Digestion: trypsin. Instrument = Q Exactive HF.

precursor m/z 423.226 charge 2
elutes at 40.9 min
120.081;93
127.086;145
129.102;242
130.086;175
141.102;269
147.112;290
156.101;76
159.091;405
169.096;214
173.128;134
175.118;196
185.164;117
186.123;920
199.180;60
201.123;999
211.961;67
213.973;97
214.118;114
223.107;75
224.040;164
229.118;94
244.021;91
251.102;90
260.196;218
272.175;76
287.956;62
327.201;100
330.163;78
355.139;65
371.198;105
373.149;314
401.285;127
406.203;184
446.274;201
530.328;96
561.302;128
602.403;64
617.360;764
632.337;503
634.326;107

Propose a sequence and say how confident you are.
  NVADWLK (confidence 90%)

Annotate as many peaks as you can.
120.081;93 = unknown
127.086;145 = unknown
129.102;242 = y1-H2O
130.086;175 = y1-NH3
141.102;269 = unknown
147.112;290 = y1
156.101;76 = unknown
159.091;405 = immonium W
169.096;214 = unknown
173.128;134 = unknown
175.118;196 = unknown
185.164;117 = unknown
186.123;920 = a2
199.180;60 = unknown
201.123;999 = unknown
211.961;67 = unknown
213.973;97 = unknown
214.118;114 = b2
223.107;75 = unknown
224.040;164 = unknown
229.118;94 = unknown
244.021;91 = unknown
251.102;90 = unknown
260.196;218 = y2
272.175;76 = unknown
287.956;62 = unknown
327.201;100 = unknown
330.163;78 = unknown
355.139;65 = unknown
371.198;105 = unknown
373.149;314 = int(ADW)
401.285;127 = unknown
406.203;184 = unknown
446.274;201 = y3
530.328;96 = unknown
561.302;128 = y4
602.403;64 = unknown
617.360;764 = unknown
632.337;503 = y5
634.326;107 = unknown

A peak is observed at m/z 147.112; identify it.
The peak at m/z 147.112 is the ion y1, which here means the last residue (K), charge 1+.

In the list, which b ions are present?
b2.

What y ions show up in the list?
y1, y2, y3, y4 and y5.

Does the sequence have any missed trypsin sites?
The peptide contains none.